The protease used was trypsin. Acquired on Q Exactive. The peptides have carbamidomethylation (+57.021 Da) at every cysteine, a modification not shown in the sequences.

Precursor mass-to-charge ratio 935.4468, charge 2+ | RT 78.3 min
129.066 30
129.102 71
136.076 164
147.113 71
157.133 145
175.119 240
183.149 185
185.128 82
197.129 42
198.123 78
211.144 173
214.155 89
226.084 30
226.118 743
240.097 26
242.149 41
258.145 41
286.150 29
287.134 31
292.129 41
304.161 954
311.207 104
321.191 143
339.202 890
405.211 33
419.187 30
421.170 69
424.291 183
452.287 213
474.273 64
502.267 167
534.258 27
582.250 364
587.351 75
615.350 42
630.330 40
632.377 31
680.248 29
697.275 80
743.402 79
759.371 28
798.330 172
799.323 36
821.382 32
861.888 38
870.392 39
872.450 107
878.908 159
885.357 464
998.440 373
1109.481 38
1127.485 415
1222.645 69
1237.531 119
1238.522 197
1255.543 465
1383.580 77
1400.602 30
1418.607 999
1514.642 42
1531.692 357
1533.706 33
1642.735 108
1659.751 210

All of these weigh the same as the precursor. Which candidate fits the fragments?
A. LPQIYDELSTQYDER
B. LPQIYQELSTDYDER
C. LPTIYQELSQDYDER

Select B (LPQIYQELSTDYDER).

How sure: near certain
Assignments:
  136.076 imm. Y
  175.119 y1
  183.149 a2
  198.123 internal PQ-CO
  211.144 b2
  214.155 internal QI-CO
  226.118 internal PQ
  242.149 internal QI
  286.150 y2-H2O
  287.134 y2-NH3
  292.129 internal YQ
  304.161 y2
  311.207 a3
  321.191 b3-H2O
  339.202 b3
  405.211 internal QIY
  419.187 y3
  421.170 internal YQE
  424.291 a4
  452.287 b4
  502.267 internal PQIY
  534.258 internal IYQE
  582.250 y4
  587.351 a5
  615.350 b5
  680.248 y5-NH3
  697.275 y5
  743.402 b6
  759.371 internal PQIYQE
  798.330 y6
  870.392 y14-NH3++
  872.450 b7
  878.908 y14++
  885.357 y7
  998.440 y8
  1109.481 y9-H2O
  1127.485 y9
  1237.531 y10-H2O
  1238.522 y10-NH3
  1255.543 y10
  1400.602 y11-H2O
  1418.607 y11
  1531.692 y12
  1642.735 y13-NH3
  1659.751 y13